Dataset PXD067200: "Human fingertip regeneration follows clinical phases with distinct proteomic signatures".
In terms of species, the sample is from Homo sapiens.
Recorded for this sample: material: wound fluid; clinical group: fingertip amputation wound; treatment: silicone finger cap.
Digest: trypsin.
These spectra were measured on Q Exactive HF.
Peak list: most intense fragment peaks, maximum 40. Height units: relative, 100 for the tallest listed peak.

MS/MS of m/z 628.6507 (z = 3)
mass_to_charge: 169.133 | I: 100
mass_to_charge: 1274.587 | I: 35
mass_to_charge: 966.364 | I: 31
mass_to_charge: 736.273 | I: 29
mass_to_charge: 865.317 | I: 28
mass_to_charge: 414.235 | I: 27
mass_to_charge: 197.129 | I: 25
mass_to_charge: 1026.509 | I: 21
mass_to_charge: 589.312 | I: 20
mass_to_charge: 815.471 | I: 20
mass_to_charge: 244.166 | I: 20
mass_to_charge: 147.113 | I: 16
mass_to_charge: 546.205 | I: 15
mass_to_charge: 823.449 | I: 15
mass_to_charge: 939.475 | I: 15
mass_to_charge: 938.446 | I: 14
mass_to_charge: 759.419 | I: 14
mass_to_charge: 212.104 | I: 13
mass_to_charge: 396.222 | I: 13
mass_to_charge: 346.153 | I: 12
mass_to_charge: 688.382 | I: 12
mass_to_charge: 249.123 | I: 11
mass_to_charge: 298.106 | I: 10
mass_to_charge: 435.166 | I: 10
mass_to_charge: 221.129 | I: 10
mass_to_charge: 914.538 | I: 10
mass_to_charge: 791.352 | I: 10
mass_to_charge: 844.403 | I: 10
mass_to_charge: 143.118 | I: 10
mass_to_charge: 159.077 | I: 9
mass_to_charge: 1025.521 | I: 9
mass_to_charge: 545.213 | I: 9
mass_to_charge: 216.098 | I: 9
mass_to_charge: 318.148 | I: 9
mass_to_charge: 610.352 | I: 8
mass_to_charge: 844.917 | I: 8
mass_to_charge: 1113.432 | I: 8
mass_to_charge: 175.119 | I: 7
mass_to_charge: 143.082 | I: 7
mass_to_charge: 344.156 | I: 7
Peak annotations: 147.113 (y1) | 169.133 (a2) | 197.129 (b2) | 244.166 (y2) | 346.153 (int(C(+57.02)GK)) | 414.235 (int(GDKL)) | 589.312 (y5) | 610.352 (b6) | 688.382 (y6) | 759.419 (y7) | 844.403 (y15^2) | 1274.587 (y11)
Candidates:
* (+26.02)-AVGDKLPEC(+57.02)EAVC(+57.02)GKPK - 35%